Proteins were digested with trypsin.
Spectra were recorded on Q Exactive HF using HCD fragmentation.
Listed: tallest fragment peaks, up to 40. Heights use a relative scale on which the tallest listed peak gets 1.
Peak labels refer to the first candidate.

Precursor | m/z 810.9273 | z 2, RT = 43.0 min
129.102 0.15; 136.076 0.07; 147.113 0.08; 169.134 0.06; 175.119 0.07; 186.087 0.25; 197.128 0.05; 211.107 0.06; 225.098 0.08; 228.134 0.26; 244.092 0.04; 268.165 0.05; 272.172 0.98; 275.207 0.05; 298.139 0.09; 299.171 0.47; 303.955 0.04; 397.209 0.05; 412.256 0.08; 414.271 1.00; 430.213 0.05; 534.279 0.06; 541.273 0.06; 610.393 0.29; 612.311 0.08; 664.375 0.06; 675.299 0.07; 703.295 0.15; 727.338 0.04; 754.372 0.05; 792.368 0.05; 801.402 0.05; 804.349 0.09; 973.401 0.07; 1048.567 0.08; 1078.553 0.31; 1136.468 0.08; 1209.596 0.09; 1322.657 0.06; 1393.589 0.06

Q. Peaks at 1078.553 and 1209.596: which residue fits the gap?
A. The spacing of 131.043 matches methionine (M), whose residue mass is 131.040.

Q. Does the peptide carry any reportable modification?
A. Yes, it carries deamidation on N13.

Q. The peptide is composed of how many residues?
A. Length: 15 residues.

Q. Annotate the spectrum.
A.
mz,ion
299.17,b3
1078.55,y10
186.09,b2
129.10,y1-H2O
1209.60,y11
147.11,y1
412.26,b4
136.08,Y immonium
754.37,y7
275.21,y2

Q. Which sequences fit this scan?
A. GQILMPNIGYGSN[Deamidated]KK
Probability: 90%

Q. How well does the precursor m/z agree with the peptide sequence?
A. The computed m/z is 810.9243; the error is therefore +3.6 ppm.